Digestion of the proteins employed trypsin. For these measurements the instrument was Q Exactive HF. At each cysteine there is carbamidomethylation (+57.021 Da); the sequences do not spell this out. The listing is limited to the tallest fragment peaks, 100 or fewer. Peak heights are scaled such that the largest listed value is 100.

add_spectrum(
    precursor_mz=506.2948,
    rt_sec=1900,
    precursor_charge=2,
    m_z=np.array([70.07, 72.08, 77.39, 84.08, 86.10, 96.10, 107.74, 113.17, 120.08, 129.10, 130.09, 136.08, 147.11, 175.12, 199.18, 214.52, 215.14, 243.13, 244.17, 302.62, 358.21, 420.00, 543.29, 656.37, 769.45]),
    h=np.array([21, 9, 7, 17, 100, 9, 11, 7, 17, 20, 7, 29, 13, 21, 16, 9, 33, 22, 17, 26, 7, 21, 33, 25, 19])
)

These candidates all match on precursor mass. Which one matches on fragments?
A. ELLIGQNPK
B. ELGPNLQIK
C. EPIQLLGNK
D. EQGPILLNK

A.

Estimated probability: 0.99
Explained peaks: 70.07 -> P immonium, 84.08 -> K-NH3 immonium, 86.10 -> L/I immonium, 129.10 -> y1-H2O, 130.09 -> y1-NH3, 147.11 -> y1, 215.14 -> a2, 243.13 -> b2, 244.17 -> y2, 358.21 -> y3, 543.29 -> y5, 656.37 -> y6, 769.45 -> y7